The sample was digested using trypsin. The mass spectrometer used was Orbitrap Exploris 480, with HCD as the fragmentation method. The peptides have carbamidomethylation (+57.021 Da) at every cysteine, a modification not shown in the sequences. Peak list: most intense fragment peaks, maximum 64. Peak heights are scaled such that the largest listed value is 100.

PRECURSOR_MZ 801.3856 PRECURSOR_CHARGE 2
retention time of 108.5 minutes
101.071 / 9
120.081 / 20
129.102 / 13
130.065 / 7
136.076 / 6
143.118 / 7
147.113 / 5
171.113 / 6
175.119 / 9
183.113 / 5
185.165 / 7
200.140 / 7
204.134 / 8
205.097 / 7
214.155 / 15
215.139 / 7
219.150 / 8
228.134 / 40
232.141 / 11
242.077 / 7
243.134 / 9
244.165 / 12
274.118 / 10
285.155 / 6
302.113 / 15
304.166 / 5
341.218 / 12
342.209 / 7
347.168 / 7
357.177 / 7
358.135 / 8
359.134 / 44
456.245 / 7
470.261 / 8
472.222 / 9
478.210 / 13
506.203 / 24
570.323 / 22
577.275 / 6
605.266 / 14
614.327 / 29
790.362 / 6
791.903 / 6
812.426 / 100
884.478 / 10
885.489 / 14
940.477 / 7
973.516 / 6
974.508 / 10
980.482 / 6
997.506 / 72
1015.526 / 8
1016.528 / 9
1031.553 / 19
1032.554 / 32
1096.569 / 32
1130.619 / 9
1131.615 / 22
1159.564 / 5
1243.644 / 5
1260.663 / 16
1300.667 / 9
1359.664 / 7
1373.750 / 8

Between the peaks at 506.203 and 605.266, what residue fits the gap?
The match is valine (V): gap 99.063, residue mass 99.068.

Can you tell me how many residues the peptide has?
15 residues.

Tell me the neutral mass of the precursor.
With 1.00728 as the proton mass, (m/z − 1.00728) × 2 = 1600.757 Da.

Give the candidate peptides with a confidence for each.
DWGFVGQPTPGLDGR - 0.99

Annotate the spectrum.
101.071,immonium Q
120.081,immonium F
143.118,internal GL-CO
171.113,internal GL
175.119,y1
205.097,internal GF
232.141,y2
274.118,a2
285.155,internal VGQ
302.113,b2
304.166,internal GFV
347.168,y3
359.134,b3
478.210,a4
506.203,b4
577.275,a5
605.266,b5
614.327,y6
812.426,y8
940.477,y9
980.482,y10-NH3
997.506,y10
1096.569,y11
1243.644,y12
1300.667,y13